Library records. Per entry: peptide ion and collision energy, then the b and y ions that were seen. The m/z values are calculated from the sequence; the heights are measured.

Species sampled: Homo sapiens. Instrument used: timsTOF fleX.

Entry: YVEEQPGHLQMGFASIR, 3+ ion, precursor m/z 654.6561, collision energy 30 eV
649.283 <770> b5
785.893 <1000> y14^2+
850.415 <471> y15^2+
899.949 <333> y16^2+
909.461 <563> y8
940.416 <310> b8
1022.545 <678> y9

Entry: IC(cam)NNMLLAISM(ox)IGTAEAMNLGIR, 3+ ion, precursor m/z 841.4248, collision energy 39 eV
502.208 <342> b4
746.332 <317> b6
832.429 <1000> y16^2+
903.472 <524> y8
930.454 <329> b8
974.509 <561> y9
1043.538 <159> b9
1075.556 <488> y10
1132.578 <805> y11

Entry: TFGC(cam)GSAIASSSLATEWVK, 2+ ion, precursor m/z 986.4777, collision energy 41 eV
681.266 <865> b7
794.350 <212> b8
865.387 <1000> b9
933.504 <673> y8
952.419 <461> b10
1020.536 <442> y9
1107.568 <885> y10

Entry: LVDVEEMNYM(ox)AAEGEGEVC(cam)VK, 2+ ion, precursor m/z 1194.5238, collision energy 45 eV
816.381 <1000> b7
877.408 <558> y8
930.424 <443> b8
1006.451 <164> y9
1077.488 <197> y10

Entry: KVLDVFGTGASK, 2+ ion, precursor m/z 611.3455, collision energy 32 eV
881.436 <366> y9
988.546 <269> b10
994.520 <1000> y10
1075.578 <351> b11
1093.589 <433> y11

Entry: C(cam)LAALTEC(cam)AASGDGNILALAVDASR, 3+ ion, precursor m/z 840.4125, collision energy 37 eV
731.405 <984> y7
915.526 <1000> y9
919.401 <953> b8
990.438 <516> b9
1028.610 <172> y10
1061.475 <953> b10
1148.507 <828> b11

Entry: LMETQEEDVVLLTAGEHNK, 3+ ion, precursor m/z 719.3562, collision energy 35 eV
869.448 <645> y8
891.947 <1000> y16^2+
948.456 <960> b17^2+
956.468 <881> y17^2+
976.393 <895> b8
982.532 <579> y9
1005.478 <829> b18^2+
1021.989 <631> y18^2+
1075.461 <671> b9
1081.600 <145> y10
1174.530 <553> b10

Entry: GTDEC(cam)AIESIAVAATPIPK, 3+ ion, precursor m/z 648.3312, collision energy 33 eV
555.350 <264> y5
867.530 <208> y9
876.340 <660> b8
943.482 <812> y18^2+
963.372 <472> b9
980.614 <434> y10
1067.646 <812> y11
1076.456 <755> b10
1147.494 <1000> b11

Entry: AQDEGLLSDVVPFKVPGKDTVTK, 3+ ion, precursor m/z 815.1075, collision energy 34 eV
814.394 <547> b8
815.464 <1000> y15^2+
845.473 <484> y8
858.980 <821> y16^2+
915.522 <558> y17^2+
941.009 <453> b18^2+
944.541 <484> y9
972.064 <684> y18^2+
1000.575 <621> y19^2+
1028.490 <242> b10
1065.096 <242> y20^2+
1122.610 <653> y21^2+

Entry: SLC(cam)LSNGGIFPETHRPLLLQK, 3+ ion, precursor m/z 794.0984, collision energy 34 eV
853.491 <145> y15^2+
902.440 <188> b9
910.513 <942> y16^2+
954.029 <826> y17^2+
997.020 <1000> b18^2+
1010.571 <1000> y18^2+
1090.586 <391> y19^2+

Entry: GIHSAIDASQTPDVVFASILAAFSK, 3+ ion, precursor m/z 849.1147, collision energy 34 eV
579.325 <125> b6
765.389 <125> b8
836.488 <336> y8
852.421 <240> b9
855.428 <923> b17^2+
898.944 <490> b18^2+
907.525 <721> y9
926.496 <490> y18^2+
955.486 <414> b19^2+
980.480 <586> b10
1012.028 <221> b20^2+
1040.552 <433> y20^2+
1047.547 <414> b21^2+
1054.593 <1000> y10
1081.527 <433> b11
1083.066 <510> b22^2+
1153.662 <260> y11

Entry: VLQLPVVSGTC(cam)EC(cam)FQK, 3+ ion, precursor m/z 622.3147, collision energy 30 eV
515.210 <540> y8^2+
871.344 <175> y6
883.434 <810> y15^2+
893.545 <794> b9
972.391 <603> y7
1029.413 <1000> y8
1116.445 <476> y9

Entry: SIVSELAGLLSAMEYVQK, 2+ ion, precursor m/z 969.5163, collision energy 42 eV
700.388 <122> b7
797.386 <537> y6
868.423 <427> y7
870.493 <537> b9
955.455 <415> y8
983.577 <1000> b10
1068.539 <732> y9
1070.609 <293> b11
1238.645 <902> y11